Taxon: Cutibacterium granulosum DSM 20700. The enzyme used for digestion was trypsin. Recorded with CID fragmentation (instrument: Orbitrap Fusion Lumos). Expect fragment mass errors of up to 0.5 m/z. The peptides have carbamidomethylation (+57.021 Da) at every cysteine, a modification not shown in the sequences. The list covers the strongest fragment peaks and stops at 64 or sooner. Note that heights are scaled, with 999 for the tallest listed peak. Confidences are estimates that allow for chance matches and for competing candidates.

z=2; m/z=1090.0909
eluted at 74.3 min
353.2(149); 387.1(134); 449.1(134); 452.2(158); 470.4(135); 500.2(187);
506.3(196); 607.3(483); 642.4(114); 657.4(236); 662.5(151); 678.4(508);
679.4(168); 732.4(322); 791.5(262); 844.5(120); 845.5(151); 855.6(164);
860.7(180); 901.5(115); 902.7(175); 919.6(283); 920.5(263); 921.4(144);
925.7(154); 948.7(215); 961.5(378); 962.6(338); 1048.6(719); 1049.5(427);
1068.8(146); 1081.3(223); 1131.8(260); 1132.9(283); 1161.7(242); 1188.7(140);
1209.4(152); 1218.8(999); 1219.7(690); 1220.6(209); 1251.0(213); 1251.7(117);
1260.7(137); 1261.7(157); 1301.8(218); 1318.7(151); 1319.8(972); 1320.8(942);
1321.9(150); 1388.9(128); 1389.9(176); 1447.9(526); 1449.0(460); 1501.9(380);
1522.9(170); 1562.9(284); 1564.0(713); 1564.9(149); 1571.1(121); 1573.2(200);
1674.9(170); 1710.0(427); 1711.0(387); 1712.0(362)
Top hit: ALVSVFDKTGIEQLATMLDK
Certainty: 0.99
Elemental formula: C97H163N23O31S
Precursor mass error: +3.0 ppm
Species: Cutibacterium granulosum
Measured neutral mass: 2178.167 Da
Residues whose order the peaks leave open: A1-V3, S4-V5, M17-K20
Matched peaks:
506.3 y4
607.3 y5 +T
678.4 y6 +A
791.5 y7 +L
919.6 y8 +Q
1048.6 y9 +E
1161.7 y10 +I
1218.8 y11 +G
1319.8 y12 +T
1447.9 y13 +K
1562.9 y14 +D
1710.0 y15 +F
855.6 y15²⁺
948.7 y17²⁺ +SV
470.4 b5
732.4 b7 +FD
860.7 b8 +K
961.5 b9 +T
1131.8 b11 +GI
1260.7 b12 +E
1388.9 b13 +Q
1501.9 b14 +L
901.5 y8-H2O
1301.8 y12-H2O
353.2 b4-H2O
1081.3 precursor-H2O²⁺
679.4 y6 iso1
1049.5 y9 iso1
1219.7 y11 iso1
1320.8 y12 iso1
1449.0 y13 iso1
1711.0 y15 iso1